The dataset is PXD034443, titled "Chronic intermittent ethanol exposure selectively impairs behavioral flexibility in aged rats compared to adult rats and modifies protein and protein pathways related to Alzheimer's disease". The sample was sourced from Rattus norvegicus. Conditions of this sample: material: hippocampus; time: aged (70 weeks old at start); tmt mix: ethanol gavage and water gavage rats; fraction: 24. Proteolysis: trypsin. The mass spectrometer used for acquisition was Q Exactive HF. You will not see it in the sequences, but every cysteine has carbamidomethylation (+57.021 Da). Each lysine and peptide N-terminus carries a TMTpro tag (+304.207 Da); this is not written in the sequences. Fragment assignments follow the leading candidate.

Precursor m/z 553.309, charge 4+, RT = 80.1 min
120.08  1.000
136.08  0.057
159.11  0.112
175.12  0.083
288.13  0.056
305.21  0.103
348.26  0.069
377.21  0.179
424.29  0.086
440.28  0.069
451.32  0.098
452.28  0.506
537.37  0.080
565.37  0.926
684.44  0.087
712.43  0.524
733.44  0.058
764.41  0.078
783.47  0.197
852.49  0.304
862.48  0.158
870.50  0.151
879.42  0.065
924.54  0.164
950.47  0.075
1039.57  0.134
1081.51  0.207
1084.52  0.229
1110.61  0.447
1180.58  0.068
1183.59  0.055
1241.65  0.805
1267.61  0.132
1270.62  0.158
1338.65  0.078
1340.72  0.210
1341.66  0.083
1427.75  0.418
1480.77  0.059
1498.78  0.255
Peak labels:
- 120.08: imm(F)
- 175.12: y1
- 305.21: intact tag
- 377.21: y3
- 424.29: a1
- 452.28: b1
- 537.37: a2
- 565.37: b2
- 684.44: a3
- 712.43: b3
- 764.41: internal DKDT
- 783.47: b4
- 852.49: b5-H2O
- 870.50: b5
- 924.54: y5
- 1039.57: y6
- 1110.61: y7
- 1241.65: y8
- 1340.72: y9
- 1427.75: y10
- 1480.77: y11-H2O
- 1498.78: y11
Best candidate: FLFASVMADKDTTR 99%
Formula: C87[13C]14H162N20[15N]4O28S
Backbone bonds with an ion: 11 of 13
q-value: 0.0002
Protein: Sortilin (Sort1, O54861)
Location: 310-323
Protein's organism: Rattus norvegicus
Observed mass: 2209.207 Da